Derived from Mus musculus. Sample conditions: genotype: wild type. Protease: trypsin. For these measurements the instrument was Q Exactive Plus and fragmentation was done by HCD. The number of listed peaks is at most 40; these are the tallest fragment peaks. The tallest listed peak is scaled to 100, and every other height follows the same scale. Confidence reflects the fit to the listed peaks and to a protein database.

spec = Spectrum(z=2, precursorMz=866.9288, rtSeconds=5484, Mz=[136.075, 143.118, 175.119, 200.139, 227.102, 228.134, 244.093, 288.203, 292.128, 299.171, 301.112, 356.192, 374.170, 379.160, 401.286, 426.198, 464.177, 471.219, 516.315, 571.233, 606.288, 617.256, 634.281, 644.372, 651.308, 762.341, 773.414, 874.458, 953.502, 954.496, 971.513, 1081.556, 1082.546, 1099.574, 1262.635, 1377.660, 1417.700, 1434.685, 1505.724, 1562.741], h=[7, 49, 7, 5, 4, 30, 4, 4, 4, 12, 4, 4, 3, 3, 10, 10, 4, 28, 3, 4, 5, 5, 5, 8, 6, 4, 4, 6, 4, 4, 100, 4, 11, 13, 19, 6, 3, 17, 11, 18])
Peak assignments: 175.119 is y1; 288.203 is y2; 401.286 is y3; 516.315 is y4; 644.372 is y5; 773.414 is y6; 874.458 is y7; 971.513 is y8; 1099.574 is y9; 1262.635 is y10; 1377.660 is y11; 1434.685 is y12; 1505.724 is y13; 1562.741 is y14; 228.134 is b2; 299.171 is b3; 356.192 is b4; 471.219 is b5; 634.281 is b6; 762.341 is b7; 953.502 is y8-H2O; 954.496 is y8-NH3; 1081.556 is y9-H2O; 1082.546 is y9-NH3; 143.118 is a1; 200.139 is a2; 606.288 is a6; 244.093 is internal QD; 292.128 is internal YQ; 301.112 is internal GAGD; 464.177 is internal GDYQ; 571.233 is internal PTEQD; 136.075 is imm(Y)
Assignment: (+57.02)-IGAGDYQPTEQDILR
Assignment confidence: good, 85%
Modified residues: carbamidomethylation on the N-terminus; Chemical formula: C74H117N21O27; Calculated mass: 1731.8428 Da; Intensity explained: 92%; Protein: Guanine nucleotide-binding protein G(o) subunit alpha (Gnao1, P18872); Protein's organism: Mus musculus; Precursor neutral mass: 1731.843 Da; Residues the ladder does not order: none